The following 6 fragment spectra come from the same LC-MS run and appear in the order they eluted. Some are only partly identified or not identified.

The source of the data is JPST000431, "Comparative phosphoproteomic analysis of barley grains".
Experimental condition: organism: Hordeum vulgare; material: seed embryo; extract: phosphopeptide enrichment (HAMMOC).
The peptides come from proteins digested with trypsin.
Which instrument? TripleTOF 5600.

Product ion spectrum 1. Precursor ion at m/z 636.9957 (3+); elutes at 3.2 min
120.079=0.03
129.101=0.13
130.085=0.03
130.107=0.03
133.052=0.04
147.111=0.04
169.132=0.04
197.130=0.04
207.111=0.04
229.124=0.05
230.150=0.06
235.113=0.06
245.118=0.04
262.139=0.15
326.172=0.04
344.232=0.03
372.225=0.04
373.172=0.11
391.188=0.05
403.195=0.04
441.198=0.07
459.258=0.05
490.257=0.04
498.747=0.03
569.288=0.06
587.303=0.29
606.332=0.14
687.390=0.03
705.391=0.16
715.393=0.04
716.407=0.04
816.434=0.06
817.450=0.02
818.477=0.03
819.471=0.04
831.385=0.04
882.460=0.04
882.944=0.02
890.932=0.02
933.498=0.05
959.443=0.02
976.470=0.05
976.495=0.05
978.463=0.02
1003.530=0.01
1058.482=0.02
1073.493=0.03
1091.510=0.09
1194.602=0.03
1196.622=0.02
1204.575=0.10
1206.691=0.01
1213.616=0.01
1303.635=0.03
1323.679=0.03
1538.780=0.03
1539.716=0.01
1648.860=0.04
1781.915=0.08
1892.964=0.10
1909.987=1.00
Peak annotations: y1 +K at 147.111 | y2 +D at 262.139 | y3 +E at 391.188 | y4 +V at 490.257 | y5 +P at 587.303 | y6 +K at 715.393 | y7 +T at 816.434 | y8 +C(cam) at 976.470 | y9 +D at 1091.510 | y10 +I at 1204.575 | y11 +V at 1303.635 | y16 2+ at 890.932 | b4 at 372.225 | b5 +S at 459.258 | b6 +F at 606.332 | b7 +V at 705.391 | b8 +I at 818.477 | b9 +D at 933.498 | b11 +C(cam)T at 1194.602 | y1-H2O at 129.101 | y1-NH3 at 130.085 | y3-H2O at 373.172 | y5-H2O at 569.288 | y8-NH3 at 959.443 | y9-H2O at 1073.493 | b7-H2O at 687.390 | internal TK at 230.150 | internal PVE at 326.172 | internal PVED at 441.198 | immonium F at 120.079
ID: KGSVSFVIDC(cam)TKPVEDK
Certainty: 0.99
Other contenders: -
Precursor mass error: -0.5 ppm | Share of listed intensity explained: 50% | Cleavages seen: 14 of 16

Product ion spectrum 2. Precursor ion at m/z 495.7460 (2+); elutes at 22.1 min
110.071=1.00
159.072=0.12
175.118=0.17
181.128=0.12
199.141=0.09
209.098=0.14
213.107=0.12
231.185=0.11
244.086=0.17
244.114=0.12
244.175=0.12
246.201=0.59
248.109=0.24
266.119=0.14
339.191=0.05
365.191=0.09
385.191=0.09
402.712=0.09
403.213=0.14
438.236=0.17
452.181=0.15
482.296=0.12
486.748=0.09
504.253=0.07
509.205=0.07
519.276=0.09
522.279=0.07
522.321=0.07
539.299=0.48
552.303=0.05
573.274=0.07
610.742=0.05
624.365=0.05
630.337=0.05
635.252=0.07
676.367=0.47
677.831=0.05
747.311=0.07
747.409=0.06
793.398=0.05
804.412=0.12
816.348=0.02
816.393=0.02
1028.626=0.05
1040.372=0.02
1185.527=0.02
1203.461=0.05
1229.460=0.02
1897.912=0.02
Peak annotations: y1 +R at 175.118 | y5 at 539.299 | y6 +H at 676.367 | y7 +A at 747.409 | y8 +G at 804.412 | y8 2+ at 402.712 | y9 2+ +A at 438.236 | b5 at 452.181 | b6 +G at 509.205 | y5-NH3 at 522.279 | precursor-H2O 2+ at 486.748 | internal GAHV at 365.191 | immonium H at 110.071
ID: DAGAHGAHVR
Certainty: 0.99
Other contenders: -
Precursor mass error: -1.7 ppm | Share of listed intensity explained: 47% | Cleavages seen: 7 of 9

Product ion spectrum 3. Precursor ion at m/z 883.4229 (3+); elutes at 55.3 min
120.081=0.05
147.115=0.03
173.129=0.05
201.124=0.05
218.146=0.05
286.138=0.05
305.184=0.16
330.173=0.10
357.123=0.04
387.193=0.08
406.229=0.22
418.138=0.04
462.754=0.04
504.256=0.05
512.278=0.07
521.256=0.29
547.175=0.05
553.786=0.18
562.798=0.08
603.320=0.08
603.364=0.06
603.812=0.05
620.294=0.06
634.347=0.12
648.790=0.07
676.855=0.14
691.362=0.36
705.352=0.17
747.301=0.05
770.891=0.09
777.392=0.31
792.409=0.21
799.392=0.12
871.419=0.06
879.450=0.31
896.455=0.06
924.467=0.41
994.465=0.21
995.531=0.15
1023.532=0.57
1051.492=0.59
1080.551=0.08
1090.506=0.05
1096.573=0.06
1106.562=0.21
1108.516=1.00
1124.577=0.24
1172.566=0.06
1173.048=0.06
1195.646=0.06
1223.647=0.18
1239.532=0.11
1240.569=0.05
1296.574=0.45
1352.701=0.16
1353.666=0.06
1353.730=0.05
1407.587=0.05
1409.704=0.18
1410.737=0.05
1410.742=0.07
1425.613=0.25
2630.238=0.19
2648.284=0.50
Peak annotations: y1 +K at 147.115 | y2 +A at 218.146 | y3 +S at 305.184 | y4 +T at 406.229 | y5 +D at 521.256 | y6 +L at 634.347 | y7 +G at 691.362 | y8 +T at 792.409 | y9 +S at 879.450 | y10 +D at 994.465 | y11 +G at 1051.492 | y12 +G at 1108.516 | y13 +M at 1239.532 | y14 +G at 1296.574 | y14 2+ at 648.790 | y15 +E at 1425.613 | b7 at 777.392 | b8 +F at 924.467 | b9 +V at 1023.532 | b10 +T at 1124.577 | b10 2+ at 562.798 | b11 +V at 1223.647 | b12 +E at 1352.701 | b12 2+ at 676.855 | b13 +G at 1409.704 | b13 2+ at 705.352 | b14 2+ +M at 770.891 | b15 2+ +G at 799.392 | y2-NH3 at 201.124 | y12-H2O at 1090.506 | y15-H2O at 1407.587 | b10-H2O at 1106.562 | b10-H2O 2+ at 553.786 | b11-H2O 2+ at 603.320 | b11-NH3 2+ at 603.812 | a9 at 995.531 | a11 at 1195.646 | internal VEG at 286.138 | immonium F at 120.081
ID: AVSREAYFVTVEGMGGDSTGLDTSAK
Certainty: 0.99
Other contenders: -
Precursor mass error: +1.2 ppm | Share of listed intensity explained: 80% | Cleavages seen: 19 of 25

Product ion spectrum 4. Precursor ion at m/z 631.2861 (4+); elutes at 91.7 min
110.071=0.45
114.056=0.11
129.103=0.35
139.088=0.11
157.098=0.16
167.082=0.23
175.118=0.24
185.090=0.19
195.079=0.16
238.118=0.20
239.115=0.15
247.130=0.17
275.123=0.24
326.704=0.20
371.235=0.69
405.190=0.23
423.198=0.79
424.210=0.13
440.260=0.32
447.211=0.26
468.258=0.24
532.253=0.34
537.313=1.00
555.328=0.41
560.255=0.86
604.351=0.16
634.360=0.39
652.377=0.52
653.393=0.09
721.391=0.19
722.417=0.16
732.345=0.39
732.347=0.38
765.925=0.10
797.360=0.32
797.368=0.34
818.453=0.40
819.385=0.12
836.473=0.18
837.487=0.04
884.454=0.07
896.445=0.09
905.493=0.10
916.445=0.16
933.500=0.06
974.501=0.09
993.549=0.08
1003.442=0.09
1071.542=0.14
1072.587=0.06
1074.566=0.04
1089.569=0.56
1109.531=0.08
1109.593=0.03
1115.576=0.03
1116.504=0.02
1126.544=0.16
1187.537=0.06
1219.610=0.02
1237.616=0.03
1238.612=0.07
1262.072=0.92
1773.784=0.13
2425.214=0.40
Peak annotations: y1 +R at 175.118 | y3 +PV at 371.235 | y6 +PPS(ph) at 732.345 | y7 +S at 819.385 | y8 +P at 916.445 | y9 +S at 1003.442 | y11 +PS at 1187.537 | b1 +(ac)-A at 114.056 | b2 +A at 185.090 | b4 +TH at 423.198 | b5 +H at 560.255 | y4-H3PO4 at 440.260 | y5-H3PO4 at 537.313 | y6-H3PO4 at 634.360 | y7-H3PO4 at 721.391 | y8-H3PO4 at 818.453 | y9-H3PO4 at 905.493 | y11-H3PO4 at 1089.569 | b2-H2O at 167.082 | b4-H2O at 405.190 | b8-H3PO4 at 797.368 | b12-H3PO4 at 1109.531 | b13-H3PO4 at 1237.616 | b18-NH3 at 1773.784 | a2 at 157.098 | internal HH-CO at 247.130 | internal HH at 275.123 | internal ATHH at 447.211 | immonium H at 110.071
ID: (ac)-AATHHPAS(ph)PTGGKPSSPSPPS(ph)PVR
Certainty: 0.70
Other contenders: (ac)-AATHHPAS(ph)PTGGKPSSPS(ph)PPSPVR (confidence 0.25)
The site of the modification is ambiguous.

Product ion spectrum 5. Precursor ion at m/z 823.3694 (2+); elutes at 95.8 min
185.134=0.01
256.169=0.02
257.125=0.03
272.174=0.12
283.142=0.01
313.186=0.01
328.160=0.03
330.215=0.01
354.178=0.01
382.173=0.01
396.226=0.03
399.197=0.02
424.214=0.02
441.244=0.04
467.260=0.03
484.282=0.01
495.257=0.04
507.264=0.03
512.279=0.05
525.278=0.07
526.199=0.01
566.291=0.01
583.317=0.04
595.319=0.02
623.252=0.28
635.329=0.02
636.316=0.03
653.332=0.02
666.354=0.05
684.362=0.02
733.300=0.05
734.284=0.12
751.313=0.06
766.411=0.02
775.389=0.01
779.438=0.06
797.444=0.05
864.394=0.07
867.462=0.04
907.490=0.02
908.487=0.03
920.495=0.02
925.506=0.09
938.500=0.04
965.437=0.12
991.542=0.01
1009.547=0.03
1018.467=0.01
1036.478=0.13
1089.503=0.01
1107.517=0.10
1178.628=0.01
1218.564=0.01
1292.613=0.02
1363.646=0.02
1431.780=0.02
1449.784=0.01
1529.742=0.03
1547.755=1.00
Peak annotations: y2 +PR at 272.174 | y4 +SS(ph) at 526.199 | b3 +NVV at 313.186 | b8 at 864.394 | b4-H3PO4 at 396.226 | b8-H3PO4 at 766.411
ID: NVVT(ph)VAEAQKSS(ph)PR
Certainty: 0.75
Other contenders: NVVT(ph)VAEAQKS(ph)SPR (confidence 0.15)
The site of the modification is ambiguous.

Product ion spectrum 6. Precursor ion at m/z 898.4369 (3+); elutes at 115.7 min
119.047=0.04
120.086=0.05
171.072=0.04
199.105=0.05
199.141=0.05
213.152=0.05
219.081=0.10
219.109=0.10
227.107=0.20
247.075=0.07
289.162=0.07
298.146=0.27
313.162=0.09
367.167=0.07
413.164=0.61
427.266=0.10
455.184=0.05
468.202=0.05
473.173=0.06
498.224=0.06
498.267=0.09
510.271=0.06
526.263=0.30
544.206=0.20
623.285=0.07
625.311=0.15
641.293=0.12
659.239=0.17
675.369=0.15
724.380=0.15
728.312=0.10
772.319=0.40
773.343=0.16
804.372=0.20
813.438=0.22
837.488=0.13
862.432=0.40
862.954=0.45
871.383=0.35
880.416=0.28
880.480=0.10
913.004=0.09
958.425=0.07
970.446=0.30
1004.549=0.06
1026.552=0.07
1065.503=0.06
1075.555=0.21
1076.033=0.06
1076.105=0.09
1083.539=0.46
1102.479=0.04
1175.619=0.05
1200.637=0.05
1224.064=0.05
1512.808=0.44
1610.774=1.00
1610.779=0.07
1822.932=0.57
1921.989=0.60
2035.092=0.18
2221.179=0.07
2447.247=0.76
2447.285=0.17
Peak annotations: y2 +NR at 289.162 | y5 +FRT(ph) at 773.343 | y14 at 1610.774 | y15 2+ +L at 862.432 | y16 +V at 1822.932 | y17 +V at 1921.989 | y18 +I at 2035.092 | y19 2+ +D at 1075.555 | y20 +A at 2221.179 | y22 +PE at 2447.247 | b2 +DM at 247.075 | b4 +PE at 473.173 | b5 +A at 544.206 | b6 +D at 659.239 | b7 +I at 772.319 | b8 +V at 871.383 | b9 +V at 970.446 | b10 +L at 1083.539 | y5-H3PO4 at 675.369 | y10-H3PO4 at 1200.637 | y10-NH3 2+ at 641.293 | y14-H3PO4 at 1512.808 | y15-H3PO4 2+ at 813.438 | y19-H3PO4 2+ at 1026.552 | a2 at 219.081
ID: DMPEADIVVLPAGSPVTLDFRT(ph)NR
Certainty: 0.85
Other contenders: -
Precursor mass error: -1.6 ppm | Share of listed intensity explained: 60% | Cleavages seen: 10 of 23